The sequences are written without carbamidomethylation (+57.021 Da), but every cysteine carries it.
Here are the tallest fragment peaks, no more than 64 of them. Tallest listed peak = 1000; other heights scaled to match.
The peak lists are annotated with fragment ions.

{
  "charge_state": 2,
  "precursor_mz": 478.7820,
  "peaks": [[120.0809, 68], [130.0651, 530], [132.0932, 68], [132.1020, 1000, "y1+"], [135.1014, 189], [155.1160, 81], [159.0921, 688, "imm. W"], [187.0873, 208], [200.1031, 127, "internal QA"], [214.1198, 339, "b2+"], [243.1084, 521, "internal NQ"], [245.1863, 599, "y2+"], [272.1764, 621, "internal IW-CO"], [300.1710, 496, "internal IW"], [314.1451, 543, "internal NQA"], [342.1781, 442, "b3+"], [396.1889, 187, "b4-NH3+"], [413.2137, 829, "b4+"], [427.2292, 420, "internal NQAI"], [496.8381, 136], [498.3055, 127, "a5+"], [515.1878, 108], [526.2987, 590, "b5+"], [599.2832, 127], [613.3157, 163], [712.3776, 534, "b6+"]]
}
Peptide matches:
#1 VNQAIWLL (confidence 99%)
Error: +0.4 ppm
Share of listed intensity explained: 83%
Cleavages seen: 6 of 7
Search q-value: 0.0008
Neutral mass: 955.549 Da
Specificity: one end was not made by the enzyme
Stretches of unproven order: V1-N2

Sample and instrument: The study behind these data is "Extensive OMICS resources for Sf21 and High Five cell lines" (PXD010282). Species listed for the study: Spodoptera frugiperda and Trichoplusia ni. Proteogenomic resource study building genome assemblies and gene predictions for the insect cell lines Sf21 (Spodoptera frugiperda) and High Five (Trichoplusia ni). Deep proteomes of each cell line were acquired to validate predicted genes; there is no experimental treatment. The proteins underwent trypsin digestion. Fragment peaks have been charge-reduced to 1+ wherever their charge could be determined.